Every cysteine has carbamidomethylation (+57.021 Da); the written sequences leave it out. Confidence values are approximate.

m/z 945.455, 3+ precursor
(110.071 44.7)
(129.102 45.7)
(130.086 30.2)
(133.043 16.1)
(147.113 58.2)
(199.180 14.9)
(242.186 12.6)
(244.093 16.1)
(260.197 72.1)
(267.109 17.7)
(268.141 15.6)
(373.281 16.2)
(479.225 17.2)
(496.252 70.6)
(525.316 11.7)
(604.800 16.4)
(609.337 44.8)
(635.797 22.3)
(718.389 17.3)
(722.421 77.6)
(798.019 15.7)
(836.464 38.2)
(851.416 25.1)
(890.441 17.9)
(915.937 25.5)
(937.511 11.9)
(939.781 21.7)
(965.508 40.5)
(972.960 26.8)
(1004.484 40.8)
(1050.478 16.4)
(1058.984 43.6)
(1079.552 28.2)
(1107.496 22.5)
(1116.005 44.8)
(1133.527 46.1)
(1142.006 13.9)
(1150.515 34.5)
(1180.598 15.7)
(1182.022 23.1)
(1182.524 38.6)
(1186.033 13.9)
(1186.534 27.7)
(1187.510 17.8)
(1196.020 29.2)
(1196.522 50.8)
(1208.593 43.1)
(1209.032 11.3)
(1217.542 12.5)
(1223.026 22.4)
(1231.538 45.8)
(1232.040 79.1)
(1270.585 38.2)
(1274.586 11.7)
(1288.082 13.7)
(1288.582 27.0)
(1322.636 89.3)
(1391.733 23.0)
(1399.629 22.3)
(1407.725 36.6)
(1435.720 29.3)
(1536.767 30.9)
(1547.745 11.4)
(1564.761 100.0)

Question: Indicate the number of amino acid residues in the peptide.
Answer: Peptide length = 24 residues.

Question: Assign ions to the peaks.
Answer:
- b13, 1564.76
- b11, 1322.64
- b21++ iso1, 1232.04
- b6, 722.42
- y2, 260.20
- b4, 496.25
- y1, 147.11
- b20++ iso1, 1196.52
- y10, 1133.53
- b21++, 1231.54
- y1-H2O, 129.10
- b19++, 1116.01
- b5, 609.34
- imm(H), 110.07
- b18++, 1058.98
- b10, 1208.59
- y9, 1004.48
- b8, 965.51
- b7, 836.46
- y11, 1270.59
- a12, 1407.73
- a13, 1536.77
- y1-NH3, 130.09
- b12, 1435.72
- b20++, 1196.02
- b9, 1079.55
- b22++ iso1, 1288.58
- b16++, 972.96
- b15++, 915.94
- b14++, 851.42
- b19-NH3++, 1107.50
- b21-NH3++, 1223.03
- y12, 1399.63
- y11++, 635.80
- precursor-NH3+++, 939.78
- y8, 890.44
- b20-NH3++, 1187.51
- internal EH, 267.11
- y6, 718.39
- b4-NH3, 479.23
- b18-NH3++, 1050.48
- b10++, 604.80
- y3, 373.28
- imm(C(cam)), 133.04
- internal NE, 244.09
- a10, 1180.60
- b2, 268.14
- b22++, 1288.08
- y2-H2O, 242.19
- a8, 937.51
- b13-NH3, 1547.75

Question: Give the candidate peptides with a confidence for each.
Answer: (pyro)-QRLDLINENENIEHENGDNCAILK
Match confidence: 99%

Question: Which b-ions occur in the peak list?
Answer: b2, b4, b5, b6, b7, b8, b9, b10, b11, b12, b13, b14, b15, b16, b18, b19, b20, b21 and b22.